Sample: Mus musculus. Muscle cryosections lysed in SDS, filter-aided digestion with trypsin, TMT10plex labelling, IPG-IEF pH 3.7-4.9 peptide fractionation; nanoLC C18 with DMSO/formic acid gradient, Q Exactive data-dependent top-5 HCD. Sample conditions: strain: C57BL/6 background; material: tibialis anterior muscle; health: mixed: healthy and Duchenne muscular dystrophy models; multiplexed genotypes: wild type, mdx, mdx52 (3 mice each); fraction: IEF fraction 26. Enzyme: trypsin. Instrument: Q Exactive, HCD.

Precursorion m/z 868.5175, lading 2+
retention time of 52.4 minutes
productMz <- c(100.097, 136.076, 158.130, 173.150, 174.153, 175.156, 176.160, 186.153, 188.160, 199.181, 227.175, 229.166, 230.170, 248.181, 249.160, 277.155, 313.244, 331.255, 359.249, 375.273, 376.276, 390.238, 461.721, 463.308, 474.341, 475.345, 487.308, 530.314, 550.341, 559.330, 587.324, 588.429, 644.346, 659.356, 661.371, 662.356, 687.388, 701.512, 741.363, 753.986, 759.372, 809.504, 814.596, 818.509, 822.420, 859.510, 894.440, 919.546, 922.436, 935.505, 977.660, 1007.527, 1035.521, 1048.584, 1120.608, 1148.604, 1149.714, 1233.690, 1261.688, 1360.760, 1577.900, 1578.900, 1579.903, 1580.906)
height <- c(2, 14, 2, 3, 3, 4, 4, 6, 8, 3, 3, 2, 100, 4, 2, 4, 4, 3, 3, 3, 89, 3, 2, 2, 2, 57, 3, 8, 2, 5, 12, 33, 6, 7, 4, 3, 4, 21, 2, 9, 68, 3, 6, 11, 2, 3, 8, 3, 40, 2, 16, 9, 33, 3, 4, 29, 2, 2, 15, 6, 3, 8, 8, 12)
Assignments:
| m/z | ion |
|---|---|
| 376.276 | y1 |
| 475.345 | y2 |
| 588.429 | y3 |
| 701.512 | y4 |
| 814.596 | y5 |
| 977.660 | y6 |
| 1149.714 | y8 |
| 587.324 | b2 |
| 644.346 | b3 |
| 759.372 | b4 |
| 922.436 | b5 |
| 461.721 | b5++ |
| 1035.521 | b6 |
| 1148.604 | b7 |
| 1261.688 | b8 |
| 1360.760 | b9 |
| 359.249 | y1-NH3 |
| 741.363 | b4-H2O |
| 559.330 | a2 |
| 894.440 | a5 |
| 1007.527 | a6 |
| 1120.608 | a7 |
| 1233.690 | a8 |
| 859.510 | parent-H2O++ |
| 199.181 | internal IL-CO |
| 227.175 | internal IL |
| 249.160 | internal YI-CO |
| 277.155 | internal YI |
| 390.238 | internal YIL |
| 136.076 | imm. Y |
| 230.170 | cleaved tag |
Best candidate: (tmt)-EK(succ)GDYILIVK(tmt)
Conf.: fairly confident, 90%
Modified residues: a TMT 6/10/11-plex tag on the N-terminus, succinylation on K2 and a TMT 6/10/11-plex tag on K10
Elemental formula: C75[13C]8H136N14[15N]2O23
Mass error: +1.8 ppm
Observed mass: 1735.020 Da
Stretches of unproven order: E1-K2